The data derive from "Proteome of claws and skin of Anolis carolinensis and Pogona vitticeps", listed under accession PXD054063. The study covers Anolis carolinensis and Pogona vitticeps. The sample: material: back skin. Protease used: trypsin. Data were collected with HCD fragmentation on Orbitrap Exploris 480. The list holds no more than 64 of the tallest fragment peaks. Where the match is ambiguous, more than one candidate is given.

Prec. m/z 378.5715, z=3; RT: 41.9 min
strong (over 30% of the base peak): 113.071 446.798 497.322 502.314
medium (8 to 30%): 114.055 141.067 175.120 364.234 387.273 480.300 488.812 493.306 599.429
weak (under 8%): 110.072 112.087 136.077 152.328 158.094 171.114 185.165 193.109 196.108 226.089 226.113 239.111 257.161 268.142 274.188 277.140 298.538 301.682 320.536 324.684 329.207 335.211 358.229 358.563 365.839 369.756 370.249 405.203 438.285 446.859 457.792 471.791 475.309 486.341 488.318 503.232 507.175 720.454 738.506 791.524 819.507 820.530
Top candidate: [+43.0058]-PTHRLVIVR (80%)
Assigned peaks:
ion	m/z
y8++	497.322
y7++	446.798
a1	113.071
y1	175.120
b8++	480.300
y3	387.273
y5	599.429
y8-NH3++	488.812
b1	141.067
y4	486.341
immonium H	110.072
y8-H2O++	488.318
y7-NH3++	438.285
y2	274.188
y2-NH3	257.161
y6-NH3	738.506
b4++	268.142
immonium R-NH3	112.087
b5++	324.684
y1-NH3	158.094
y3-NH3	370.249
y6-NH3++	369.756